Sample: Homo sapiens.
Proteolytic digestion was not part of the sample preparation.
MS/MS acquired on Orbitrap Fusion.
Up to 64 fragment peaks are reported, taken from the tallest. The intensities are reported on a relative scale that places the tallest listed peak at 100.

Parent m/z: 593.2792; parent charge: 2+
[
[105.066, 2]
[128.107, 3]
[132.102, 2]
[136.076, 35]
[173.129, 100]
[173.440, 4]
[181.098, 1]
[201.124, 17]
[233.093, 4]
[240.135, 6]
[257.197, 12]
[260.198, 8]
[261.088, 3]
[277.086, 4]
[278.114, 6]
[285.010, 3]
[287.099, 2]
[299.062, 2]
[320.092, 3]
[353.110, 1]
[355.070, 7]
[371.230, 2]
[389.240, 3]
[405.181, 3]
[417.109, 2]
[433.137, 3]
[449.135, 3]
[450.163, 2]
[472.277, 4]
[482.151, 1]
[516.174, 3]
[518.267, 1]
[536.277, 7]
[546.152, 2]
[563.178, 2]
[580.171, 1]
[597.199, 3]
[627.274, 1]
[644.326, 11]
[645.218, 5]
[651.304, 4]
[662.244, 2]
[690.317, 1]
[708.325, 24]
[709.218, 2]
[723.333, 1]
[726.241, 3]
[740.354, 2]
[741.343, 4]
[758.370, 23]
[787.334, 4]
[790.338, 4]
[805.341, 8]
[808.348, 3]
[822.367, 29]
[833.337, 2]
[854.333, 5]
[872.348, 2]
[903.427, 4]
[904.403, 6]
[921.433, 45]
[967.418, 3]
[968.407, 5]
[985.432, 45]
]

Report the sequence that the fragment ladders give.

Precursor: m/z 593.2792; charge: 2+; neutral mass: 1184.544 Da.

y series read C-terminus first; origin at water plus a proton (19.018):
y1 132.102: +113.084 = L/I
y2 260.198: +128.096 = K
y3 389.240: +129.042 = E
y4 536.277: +147.037 = M(+15.99)
y5 651.304: +115.027 = D
y6 708.325: +57.021 = G
y7 822.367: +114.042 = N
y8 985.432: +163.065 = Y
From the last y ion to the whole peptide (MH+): 200.12 = a gap (could be L/I + S, or T + V, in either order)

Putting the steps together: (200.12 Da)YNGDM(+15.99)EKL. This is not a full sequence. Read L as L or I.

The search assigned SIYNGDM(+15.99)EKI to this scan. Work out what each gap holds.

SI accounts for the 200.12 gap (calc. 200.116).
The whole peptide comes to 1184.538 Da, against 1184.544 measured.

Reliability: 99%
Assigned peaks: 132.102 is y1 | 260.198 is y2 | 389.240 is y3 | 536.277 is y4 | 651.304 is y5 | 708.325 is y6 | 822.367 is y7 | 985.432 is y8 | 201.124 is b2 | 371.230 is y3-18 | 472.277 is y4-64 | 518.267 is y4-18 | 644.326 is y6-64 | 690.317 is y6-18 | 758.370 is y7-64 | 805.341 is y7-17 | 921.433 is y8-64 | 967.418 is y8-18 | 968.407 is y8-17 | 173.129 is a2 | 277.086 is int. M(+15.99)E | 278.114 is int. YN | 287.099 is int. NGD | 320.092 is int. GDM(+15.99) | 405.181 is int. M(+15.99)EK | 449.135 is int. GDM(+15.99)E | 450.163 is int. YNGD | 136.076 is imm(Y)